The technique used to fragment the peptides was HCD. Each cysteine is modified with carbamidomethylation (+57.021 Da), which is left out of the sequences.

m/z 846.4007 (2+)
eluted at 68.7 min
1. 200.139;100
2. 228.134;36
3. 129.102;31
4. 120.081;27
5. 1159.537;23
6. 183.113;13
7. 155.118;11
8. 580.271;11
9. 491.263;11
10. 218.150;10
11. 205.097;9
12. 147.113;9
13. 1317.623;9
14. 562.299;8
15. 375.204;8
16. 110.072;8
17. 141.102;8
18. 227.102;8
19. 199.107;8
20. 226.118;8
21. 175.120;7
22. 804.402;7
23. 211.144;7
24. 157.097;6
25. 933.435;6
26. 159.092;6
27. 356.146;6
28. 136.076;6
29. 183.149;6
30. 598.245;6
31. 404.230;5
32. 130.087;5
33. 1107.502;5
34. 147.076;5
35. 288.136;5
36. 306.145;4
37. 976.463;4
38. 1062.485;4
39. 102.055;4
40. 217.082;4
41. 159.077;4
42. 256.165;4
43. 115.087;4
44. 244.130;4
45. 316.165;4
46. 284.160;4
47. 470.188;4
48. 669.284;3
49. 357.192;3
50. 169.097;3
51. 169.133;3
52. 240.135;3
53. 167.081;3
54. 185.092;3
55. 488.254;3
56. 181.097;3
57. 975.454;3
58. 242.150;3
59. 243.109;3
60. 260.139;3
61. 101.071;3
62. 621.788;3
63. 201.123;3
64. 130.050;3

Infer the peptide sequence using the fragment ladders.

Neutral mass 1690.787 Da (precursor m/z 846.4007, 2+).

Beginning at water plus a proton (19.018), read the y ions from the C-terminus:
y1 147.113: +128.095 = K
y2 218.150: +71.037 = A
y3 404.230: +186.080 = W
y4 491.263: +87.033 = S
y5 562.299: +71.036 = A
y7 804.402: +242.103 = a gap that may be N + Q (this step gives no order)
y8 933.435: +129.033 = E
y9 1062.485: +129.050 = E
y10 1159.537: +97.052 = P
Difference between MH+ and the last y ion: 532.26 = a gap (residues unknown)

b-ion series, N-terminus onward, starting at 1.007 (a proton):
b2 228.134: +227.127 = a gap that may be A + R, or L/I + N, or Q + V (this step gives no order)
b3 375.204: +147.070 = F

Given the precursor mass, the b ion at 375.204 and the y ion at 1159.537 break bonds that are 158.06 apart: a gap that may be A + S, or G + T (this step gives no order)

What the steps support is (227.127 Da)F(158.06 Da)PEE(242.103 Da)ASWAK; they leave the rest open.

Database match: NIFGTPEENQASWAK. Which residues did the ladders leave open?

The gap of 227.127 is NI, calculated 227.127.
The gap of 158.06 is GT, calculated 158.069.
The gap of 242.103 is NQ, calculated 242.102.
Peptide mass: 1690.795 Da (calculated).

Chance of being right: 0.90
Matched peaks: 200.139 a2, 228.134 b2, 129.102 y1-H2O, 120.081 Imm-F, 1159.537 y10, 580.271 y10++, 491.263 y4, 218.150 y2, 205.097 int FG, 147.113 y1, 562.299 y5, 375.204 b3, 227.102 int PE, 199.107 int TP, 804.402 y7, 933.435 y8, 159.092 Imm-W, 356.146 int PEE, 598.245 int PEENQ, 404.230 y3, 130.087 y1-NH3, 288.136 int FGT-H2O, 306.145 int FGT, 1062.485 y9, 102.055 Imm-E, 159.077 int GT, 470.188 int PEEN, 669.284 int PEENQA, 357.192 b3-H2O, 181.097 int TP-H2O, 243.109 int NQ, 101.071 Imm-Q, 621.788 y11-H2O++, 201.123 y2-NH3